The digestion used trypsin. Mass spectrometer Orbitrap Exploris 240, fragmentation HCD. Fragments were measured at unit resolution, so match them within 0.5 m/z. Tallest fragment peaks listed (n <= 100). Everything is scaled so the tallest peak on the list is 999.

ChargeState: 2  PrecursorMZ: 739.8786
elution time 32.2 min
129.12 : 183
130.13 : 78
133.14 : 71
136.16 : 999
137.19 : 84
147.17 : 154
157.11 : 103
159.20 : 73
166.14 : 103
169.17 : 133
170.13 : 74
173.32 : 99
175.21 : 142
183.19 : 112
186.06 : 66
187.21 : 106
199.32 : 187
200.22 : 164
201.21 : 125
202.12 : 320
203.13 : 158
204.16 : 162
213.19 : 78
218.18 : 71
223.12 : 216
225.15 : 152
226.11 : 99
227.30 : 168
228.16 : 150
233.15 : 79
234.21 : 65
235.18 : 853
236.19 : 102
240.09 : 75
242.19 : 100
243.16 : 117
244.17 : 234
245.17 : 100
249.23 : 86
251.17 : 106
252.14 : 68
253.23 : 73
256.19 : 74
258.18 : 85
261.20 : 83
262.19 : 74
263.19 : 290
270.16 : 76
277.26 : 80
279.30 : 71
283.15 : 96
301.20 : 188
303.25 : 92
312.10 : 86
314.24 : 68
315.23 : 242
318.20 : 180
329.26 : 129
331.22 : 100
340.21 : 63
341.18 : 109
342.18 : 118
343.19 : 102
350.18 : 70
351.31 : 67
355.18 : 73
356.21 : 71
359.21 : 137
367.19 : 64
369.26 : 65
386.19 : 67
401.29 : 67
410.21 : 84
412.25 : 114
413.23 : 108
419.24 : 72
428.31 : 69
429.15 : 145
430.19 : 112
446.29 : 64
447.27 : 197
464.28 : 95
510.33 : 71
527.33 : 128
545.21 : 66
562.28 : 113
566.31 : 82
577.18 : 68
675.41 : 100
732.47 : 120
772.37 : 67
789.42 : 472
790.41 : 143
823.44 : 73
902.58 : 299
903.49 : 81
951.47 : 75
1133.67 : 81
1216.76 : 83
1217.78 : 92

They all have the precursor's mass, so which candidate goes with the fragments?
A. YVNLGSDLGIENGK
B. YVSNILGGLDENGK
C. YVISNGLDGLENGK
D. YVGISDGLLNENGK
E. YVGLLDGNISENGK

Option B: YVSNILGGLDENGK. A count of matched b and y ions gives 6 for A, 14 for B, 9 for C, 6 for D and 6 for E.

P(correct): 0.99
Assignments: 129.12 [y1-H2O]; 147.17 [y1]; 204.16 [y2]; 235.18 [a2]; 263.19 [b2]; 301.20 [y3-NH3]; 318.20 [y3]; 350.18 [b3]; 446.29 [b4-H2O]; 447.27 [y4 or b4-NH3]; 464.28 [b4]; 545.21 [y5-NH3]; 562.28 [y5]; 675.41 [y6]; 732.47 [y7]; 772.37 [y8-NH3]; 789.42 [y8]; 790.41 [y8 isotope]; 902.58 [y9]; 903.49 [y9 isotope]; 1133.67 [a11]; 1216.76 [y12]